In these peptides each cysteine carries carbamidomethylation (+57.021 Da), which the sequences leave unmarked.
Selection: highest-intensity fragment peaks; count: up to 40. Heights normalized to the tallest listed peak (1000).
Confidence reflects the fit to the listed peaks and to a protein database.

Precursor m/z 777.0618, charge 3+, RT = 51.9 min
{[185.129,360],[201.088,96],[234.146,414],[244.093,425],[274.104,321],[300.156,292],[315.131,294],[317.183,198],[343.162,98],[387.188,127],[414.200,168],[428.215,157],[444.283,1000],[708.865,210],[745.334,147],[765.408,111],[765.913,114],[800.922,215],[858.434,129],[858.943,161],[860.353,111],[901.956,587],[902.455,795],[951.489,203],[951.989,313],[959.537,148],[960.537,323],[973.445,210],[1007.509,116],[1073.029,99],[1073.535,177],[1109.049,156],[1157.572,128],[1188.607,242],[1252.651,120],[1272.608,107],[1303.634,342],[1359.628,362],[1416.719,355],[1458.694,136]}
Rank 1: IADQVSDAILDACLREDPLSK - 0.99
PTMs: only the fixed ones
Theoretical neutral mass: 2328.1631 Da
Precursor error: +0.2 ppm
Intensity explained: 77%
Backbone bonds with an ion: 12 of 20
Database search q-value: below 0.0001
Taxon: Gibberella zeae
Stretches of unproven order: I1-A2, A12-D17, P18-L19, S20-K21
Identified fragments:
{[185.129,360] "b2",[201.088,96] "n/a",[234.146,414] "y2",[244.093,425] "internal DQ",[274.104,321] "internal SDA",[300.156,292] "b3",[315.131,294] "internal ADQ",[317.183,198] "n/a",[343.162,98] "internal DQV",[387.188,127] "internal SDAI",[414.200,168] "internal ADQV",[428.215,157] "b4",[444.283,1000] "y4",[708.865,210] "y12++",[745.334,147] "n/a",[765.408,111] "y13++",[765.913,114] "y13++ isotope",[800.922,215] "y14++",[858.434,129] "y15++",[858.943,161] "y15++ isotope",[860.353,111] "n/a",[901.956,587] "y16++",[902.455,795] "y16++ isotope",[951.489,203] "y17++",[951.989,313] "y17++ isotope",[959.537,148] "n/a",[960.537,323] "n/a",[973.445,210] "n/a",[1007.509,116] "n/a",[1073.029,99] "y19++",[1073.535,177] "y19++ isotope",[1109.049,156] "n/a",[1157.572,128] "n/a",[1188.607,242] "y10",[1252.651,120] "n/a",[1272.608,107] "n/a",[1303.634,342] "y11",[1359.628,362] "n/a",[1416.719,355] "y12",[1458.694,136] "n/a"}

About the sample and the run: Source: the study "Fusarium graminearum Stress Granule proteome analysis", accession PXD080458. The sample originates from Fusarium graminearum. Sample conditions: extract: stress granule-enriched fraction. enzyme=trypsin. Note that the instrument was Q Exactive.